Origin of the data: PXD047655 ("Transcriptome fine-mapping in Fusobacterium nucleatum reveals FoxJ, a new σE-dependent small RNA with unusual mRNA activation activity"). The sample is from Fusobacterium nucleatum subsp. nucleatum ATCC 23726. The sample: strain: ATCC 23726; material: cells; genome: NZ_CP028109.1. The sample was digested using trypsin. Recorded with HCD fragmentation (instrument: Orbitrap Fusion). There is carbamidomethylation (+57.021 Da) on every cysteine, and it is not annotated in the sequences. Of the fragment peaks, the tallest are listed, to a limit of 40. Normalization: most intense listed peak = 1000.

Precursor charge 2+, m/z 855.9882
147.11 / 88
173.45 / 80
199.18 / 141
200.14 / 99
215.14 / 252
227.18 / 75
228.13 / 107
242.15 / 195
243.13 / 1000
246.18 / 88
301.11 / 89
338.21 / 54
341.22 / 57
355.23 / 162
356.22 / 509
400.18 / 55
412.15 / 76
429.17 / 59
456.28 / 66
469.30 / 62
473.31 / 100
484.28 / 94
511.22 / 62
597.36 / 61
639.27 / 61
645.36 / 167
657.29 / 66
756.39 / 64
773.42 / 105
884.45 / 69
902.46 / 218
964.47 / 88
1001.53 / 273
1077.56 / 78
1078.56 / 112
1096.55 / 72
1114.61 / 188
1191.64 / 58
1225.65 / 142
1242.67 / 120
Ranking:
#1 LELIQLVEQGDQVVK	very high
Elemental formula: C76H131N19O25 | Monoisotopic mass: 1709.9564 Da | Intensity explained: 86% | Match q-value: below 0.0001 | Source protein: Autotransporter beta-domain protein (HMPREF0397_1159, D5RD74) | Protein positions: 48-62 | Precursor neutral mass: 1709.962 Da | Order not fixed by the main ion series: L1-E2, G10-D11, Q12-V13
Assignments:
y1: 147.11
LI-CO internal: 199.18
QV-CO internal: 200.14
a2: 215.14
LI internal: 227.18
QV internal: 228.13
IQ internal: 242.15
b2: 243.13
y2: 246.18
QGD internal: 301.11
b3-H2O: 338.21
QLV internal: 341.22
LIQ internal: 355.23
b3: 356.22
GDQV internal: 400.18
QGDQ internal: 429.17
y4-NH3: 456.28
b4: 469.30
y4: 473.31
ELIQ internal: 484.28
b5: 597.36
y6: 645.36
y7-NH3: 756.39
y7: 773.42
y8-H2O: 884.45
y8: 902.46
y9: 1001.53
y10: 1114.61
y11-NH3: 1225.65
y11: 1242.67